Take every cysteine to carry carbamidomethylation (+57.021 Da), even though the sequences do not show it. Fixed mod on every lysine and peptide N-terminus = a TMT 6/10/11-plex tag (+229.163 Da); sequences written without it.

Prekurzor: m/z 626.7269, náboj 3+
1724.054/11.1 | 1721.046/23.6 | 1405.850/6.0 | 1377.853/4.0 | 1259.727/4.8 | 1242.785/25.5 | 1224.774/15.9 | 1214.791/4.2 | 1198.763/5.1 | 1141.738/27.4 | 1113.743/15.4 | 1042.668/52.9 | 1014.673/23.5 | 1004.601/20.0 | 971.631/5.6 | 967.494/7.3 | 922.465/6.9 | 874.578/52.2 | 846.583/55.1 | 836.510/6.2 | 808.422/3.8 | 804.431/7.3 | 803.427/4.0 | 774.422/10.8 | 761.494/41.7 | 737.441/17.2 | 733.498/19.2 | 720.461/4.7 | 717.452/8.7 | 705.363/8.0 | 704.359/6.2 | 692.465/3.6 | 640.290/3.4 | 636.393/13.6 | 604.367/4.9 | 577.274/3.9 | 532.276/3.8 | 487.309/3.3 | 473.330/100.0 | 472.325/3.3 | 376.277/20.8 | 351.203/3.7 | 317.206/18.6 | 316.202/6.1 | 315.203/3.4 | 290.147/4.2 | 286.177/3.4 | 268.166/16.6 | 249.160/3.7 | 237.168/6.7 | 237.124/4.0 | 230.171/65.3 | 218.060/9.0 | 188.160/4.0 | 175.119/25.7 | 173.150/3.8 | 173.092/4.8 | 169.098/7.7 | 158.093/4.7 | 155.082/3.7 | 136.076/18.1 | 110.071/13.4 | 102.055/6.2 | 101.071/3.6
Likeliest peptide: SSKIPAVTYPK (99%)
Precursor error: -0.3 ppm; Bond coverage: 9 of 10; Source protein: tRNA methyltransferase 10 homolog C (TRMT10C, Q7L0Y3); Protein positions: 41-51; Taxon: Homo sapiens; Termini: one end was not made by the enzyme
Interpreted peaks: 136.076 (Imm-Y) | 169.098 (internal-PA) | 230.171 (cleaved tag) | 237.168 (y2²⁺) | 268.166 (internal-PAV) | 317.206 (b1) | 376.277 (y1) | 473.330 (y2) | 532.276 (internal-PAVTY) | 636.393 (y3) | 733.498 (a3) | 737.441 (y4) | 761.494 (b3) | 836.510 (y5) | 846.583 (a4) | 874.578 (b4) | 971.631 (b5) | 1004.601 (y7) | 1014.673 (a6) | 1042.668 (b6) | 1113.743 (a7) | 1141.738 (b7) | 1214.791 (a8) | 1224.774 (b8-H2O) | 1242.785 (b8) | 1377.853 (a9) | 1405.850 (b9)

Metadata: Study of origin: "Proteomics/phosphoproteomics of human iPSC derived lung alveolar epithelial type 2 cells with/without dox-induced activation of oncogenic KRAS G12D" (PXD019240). Sample origin: Homo sapiens. Experimental condition: strain: iPSC line with NKX2-1 GFP and SFTPC tdTomato reporters; material: iPSC-derived alveolar epithelial type 2 cells; genotype: doxycycline-inducible KRAS G12D in AAVS1; extract: whole proteome; tmt mix: doxycycline vs vehicle. Cleaved with trypsin. The experiment used Q Exactive HF-X as its mass spectrometer. Fragment m/z values are singly charged equivalents where a charge could be assigned, and as recorded otherwise.